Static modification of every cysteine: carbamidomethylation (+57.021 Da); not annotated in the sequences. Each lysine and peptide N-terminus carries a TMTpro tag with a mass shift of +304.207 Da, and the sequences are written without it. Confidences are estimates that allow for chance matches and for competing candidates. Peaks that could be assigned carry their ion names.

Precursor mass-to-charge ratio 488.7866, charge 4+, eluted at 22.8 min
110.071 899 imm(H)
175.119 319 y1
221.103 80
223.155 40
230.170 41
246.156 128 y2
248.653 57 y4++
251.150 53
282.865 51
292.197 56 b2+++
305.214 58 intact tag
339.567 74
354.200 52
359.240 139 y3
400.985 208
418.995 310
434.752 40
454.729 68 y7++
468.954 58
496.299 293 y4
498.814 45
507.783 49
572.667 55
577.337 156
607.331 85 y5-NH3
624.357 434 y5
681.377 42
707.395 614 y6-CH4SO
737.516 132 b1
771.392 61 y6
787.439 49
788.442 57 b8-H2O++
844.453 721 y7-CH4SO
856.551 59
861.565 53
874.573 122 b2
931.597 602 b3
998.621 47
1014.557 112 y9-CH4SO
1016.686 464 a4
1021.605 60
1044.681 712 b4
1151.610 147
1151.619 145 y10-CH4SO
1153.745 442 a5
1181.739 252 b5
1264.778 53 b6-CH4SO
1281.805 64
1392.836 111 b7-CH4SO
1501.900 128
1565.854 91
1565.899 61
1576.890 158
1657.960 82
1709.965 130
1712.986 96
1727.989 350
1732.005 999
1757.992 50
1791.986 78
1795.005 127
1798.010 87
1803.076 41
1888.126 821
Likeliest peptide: KHGIHM[Oxidation]QHIAR
Confidence in the match: 99%
Modifications: oxidation on M6; Precursor mass error: -0.5 ppm; Backbone bonds with an ion: 10 of 10; Source protein: Low molecular weight phosphotyrosine protein phosphatase (Acp1, P41498); Residues: 66-76; Species: Rattus norvegicus; Order not shown by the fragments: none

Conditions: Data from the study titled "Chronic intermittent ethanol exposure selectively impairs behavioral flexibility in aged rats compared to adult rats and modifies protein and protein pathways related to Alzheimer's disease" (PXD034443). The biological source of the sample is Rattus norvegicus. Recorded for this sample: material: hippocampus; time: young adult (8 weeks old at start); tmt mix: ethanol gavage and water gavage rats; fraction: 16. Enzyme used for proteolysis: trypsin. For these measurements the instrument was Q Exactive HF.